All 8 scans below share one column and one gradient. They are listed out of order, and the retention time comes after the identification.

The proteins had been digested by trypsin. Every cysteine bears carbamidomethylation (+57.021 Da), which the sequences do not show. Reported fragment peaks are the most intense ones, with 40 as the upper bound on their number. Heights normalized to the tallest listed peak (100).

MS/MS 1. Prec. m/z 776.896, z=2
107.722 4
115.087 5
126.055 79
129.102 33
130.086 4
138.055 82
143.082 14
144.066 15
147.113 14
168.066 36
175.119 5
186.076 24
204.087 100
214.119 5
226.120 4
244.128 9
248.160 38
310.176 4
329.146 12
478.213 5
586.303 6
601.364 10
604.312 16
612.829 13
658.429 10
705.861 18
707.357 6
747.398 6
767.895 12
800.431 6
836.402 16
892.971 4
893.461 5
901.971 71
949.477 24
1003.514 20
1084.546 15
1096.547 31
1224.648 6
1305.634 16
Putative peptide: AAADKFLETKDDTK [secure]
Ions assigned: a2 at 115.087, y1-H2O at 129.102, y1-NH3 at 130.086, b2 at 143.082, y1 at 147.113, b3 at 214.119, y2 at 248.160, b4 at 329.146, y4 at 478.213, b6-H2O at 586.303, b6 at 604.312, y10++ at 612.829, y12++ at 705.861, y6 at 707.357, precursor-H2O++ at 767.895, y7 at 836.402, y8 at 949.477, y9 at 1096.547, y10 at 1224.648, b12 at 1305.634
Eluted at 29.6 min

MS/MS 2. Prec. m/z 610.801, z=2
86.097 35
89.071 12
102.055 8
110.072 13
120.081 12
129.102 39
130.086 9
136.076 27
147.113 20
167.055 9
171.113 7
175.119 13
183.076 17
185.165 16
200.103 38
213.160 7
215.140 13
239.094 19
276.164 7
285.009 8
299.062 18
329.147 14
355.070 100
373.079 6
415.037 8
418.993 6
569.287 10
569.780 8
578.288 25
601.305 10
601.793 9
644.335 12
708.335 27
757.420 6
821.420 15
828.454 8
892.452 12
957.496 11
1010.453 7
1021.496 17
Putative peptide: AQEALGM(+15.99)VETR [secure]
Ions assigned: Imm-L/I at 86.097, Imm-E at 102.055, y1 at 175.119, b2-NH3 at 183.076, b2 at 200.103, y2 at 276.164, b3 at 329.147, precursor-H2O++ at 601.793, y6-CH4SO at 644.335, y6 at 708.335, y7-CH4SO at 757.420, y7 at 821.420, y8-CH4SO at 828.454, y8 at 892.452, y9-CH4SO at 957.496, y9 at 1021.496
Eluted at 35.8 min

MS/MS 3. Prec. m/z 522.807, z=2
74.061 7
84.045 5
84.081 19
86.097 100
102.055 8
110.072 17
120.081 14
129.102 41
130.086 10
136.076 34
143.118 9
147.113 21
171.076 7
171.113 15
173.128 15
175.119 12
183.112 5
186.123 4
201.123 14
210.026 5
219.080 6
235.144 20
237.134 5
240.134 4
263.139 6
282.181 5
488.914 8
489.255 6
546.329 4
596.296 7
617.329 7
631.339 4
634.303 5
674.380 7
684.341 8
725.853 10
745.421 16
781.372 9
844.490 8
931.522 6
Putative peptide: LSVAQAQSLK [secure]
Ions assigned: Imm-Q-NH3 at 84.045, Imm-K-NH3 at 84.081, Imm-L/I at 86.097, y1-H2O at 129.102, y1-NH3 at 130.086, internal VA-CO at 143.118, y1 at 147.113, internal VA at 171.113, a2 at 173.128, b2-H2O at 183.112, b2 at 201.123, b3-H2O at 282.181, y5 at 546.329, y6 at 674.380, y7 at 745.421, y8 at 844.490, y9 at 931.522
Eluted at 45.3 min

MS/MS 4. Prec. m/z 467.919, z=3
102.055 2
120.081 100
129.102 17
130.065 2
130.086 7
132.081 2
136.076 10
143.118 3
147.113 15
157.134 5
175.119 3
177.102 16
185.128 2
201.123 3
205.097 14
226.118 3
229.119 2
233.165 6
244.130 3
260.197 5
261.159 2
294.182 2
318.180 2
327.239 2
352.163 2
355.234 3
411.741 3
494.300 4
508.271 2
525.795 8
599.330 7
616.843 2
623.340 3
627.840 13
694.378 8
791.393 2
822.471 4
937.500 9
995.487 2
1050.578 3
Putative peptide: FGFLDKAEAYLK [secure]
Ions assigned: Imm-E at 102.055, Imm-F at 120.081, y1-H2O at 129.102, y1-NH3 at 130.086, Imm-Y at 136.076, y1 at 147.113, a2 at 177.102, internal LD-CO at 201.123, b2 at 205.097, internal LD at 229.119, internal FL-CO at 233.165, internal DK at 244.130, y2 at 260.197, internal FL at 261.159, internal GFL at 318.180, b3 at 352.163, y7++ at 411.741, y4 at 494.300, y9++ at 525.795, y10++ at 599.330, y5 at 623.340, y11++ at 627.840, y6 at 694.378, y7 at 822.471, y8 at 937.500, y9 at 1050.578
Eluted at 101.3 min

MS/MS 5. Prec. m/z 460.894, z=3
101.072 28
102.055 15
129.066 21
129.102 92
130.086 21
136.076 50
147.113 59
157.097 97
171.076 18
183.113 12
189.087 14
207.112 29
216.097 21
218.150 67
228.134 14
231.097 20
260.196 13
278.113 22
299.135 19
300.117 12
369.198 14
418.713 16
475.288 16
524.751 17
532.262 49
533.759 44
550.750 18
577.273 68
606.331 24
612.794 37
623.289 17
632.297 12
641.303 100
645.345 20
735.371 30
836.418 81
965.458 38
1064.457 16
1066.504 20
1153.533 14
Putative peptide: VGASTETEMKEAK [secure]
Ions assigned: internal GA-CO at 101.072, Imm-E at 102.055, internal GA at 129.066, a2 at 129.102, y1-NH3 at 130.086, y1 at 147.113, b2 at 157.097, internal ST-H2O at 171.076, internal ST at 189.087, internal GAS at 216.097, y2 at 218.150, b3 at 228.134, internal TE at 231.097, y7++ at 418.713, y4 at 475.288, y9-H2O++ at 524.751, y9++ at 533.759, y10++ at 577.273, y5 at 606.331, y11++ at 612.794, y12-H2O++ at 632.297, y12++ at 641.303, y6 at 735.371, y7 at 836.418, y8 at 965.458, y9 at 1066.504, y10 at 1153.533
Eluted at 17.8 min

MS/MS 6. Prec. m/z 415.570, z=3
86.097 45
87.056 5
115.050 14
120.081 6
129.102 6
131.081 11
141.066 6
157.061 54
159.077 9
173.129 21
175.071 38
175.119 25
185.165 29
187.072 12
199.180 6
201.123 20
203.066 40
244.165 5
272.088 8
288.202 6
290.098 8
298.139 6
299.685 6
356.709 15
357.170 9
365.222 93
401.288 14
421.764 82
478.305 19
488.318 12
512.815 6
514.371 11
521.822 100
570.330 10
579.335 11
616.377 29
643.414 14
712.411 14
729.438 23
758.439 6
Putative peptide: SDSILPSITRR [secure]
Ions assigned: Imm-L/I at 86.097, internal SI-CO at 173.129, a2 at 175.071, y1 at 175.119, internal SI at 201.123, b2 at 203.066, b3-H2O at 272.088, b3 at 290.098, y6-NH3++ at 356.709, y6++ at 365.222, y7++ at 421.764, y8++ at 478.305, y9-H2O++ at 512.815, y9++ at 521.822, y10-H2O++ at 570.330, y10++ at 579.335, y6-NH3 at 712.411, y6 at 729.438
Eluted at 56.6 min

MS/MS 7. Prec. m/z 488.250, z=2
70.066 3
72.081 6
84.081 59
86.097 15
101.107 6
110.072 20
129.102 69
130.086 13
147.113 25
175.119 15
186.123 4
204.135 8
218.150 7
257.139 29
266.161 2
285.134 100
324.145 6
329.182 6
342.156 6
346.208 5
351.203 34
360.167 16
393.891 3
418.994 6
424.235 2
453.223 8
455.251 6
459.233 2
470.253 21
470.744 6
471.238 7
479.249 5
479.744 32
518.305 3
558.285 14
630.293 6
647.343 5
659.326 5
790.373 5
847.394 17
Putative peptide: KGMTPDQAK [secure]
Ions assigned: Imm-P at 70.066, Imm-K-NH3 at 84.081, a1 at 101.107, y1-H2O at 129.102, y1-NH3 at 130.086, y1 at 147.113, b2 at 186.123, y2 at 218.150, y3-NH3 at 329.182, y3 at 346.208, precursor-H2O++ at 479.249, y5 at 558.285, b6 at 630.293, y6 at 659.326, y7 at 790.373, y8 at 847.394
Eluted at 8.2 min

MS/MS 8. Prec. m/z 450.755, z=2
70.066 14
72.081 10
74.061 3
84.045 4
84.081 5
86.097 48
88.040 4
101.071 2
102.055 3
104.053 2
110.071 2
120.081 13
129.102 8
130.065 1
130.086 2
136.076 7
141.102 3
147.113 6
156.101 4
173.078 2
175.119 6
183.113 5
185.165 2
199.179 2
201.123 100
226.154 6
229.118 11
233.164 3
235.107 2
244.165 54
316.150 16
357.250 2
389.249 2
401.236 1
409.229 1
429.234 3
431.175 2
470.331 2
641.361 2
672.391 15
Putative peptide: DISDLIPK [secure]
Ions assigned: Imm-P at 70.066, Imm-K-NH3 at 84.081, Imm-L/I at 86.097, a1 at 88.040, y1-H2O at 129.102, y1-NH3 at 130.086, y1 at 147.113, a2 at 201.123, y2-H2O at 226.154, b2 at 229.118, y2 at 244.165, b3 at 316.150, y3 at 357.250, internal ISDL at 429.234, b4 at 431.175, y4 at 470.331, y6 at 672.391
Eluted at 98.9 min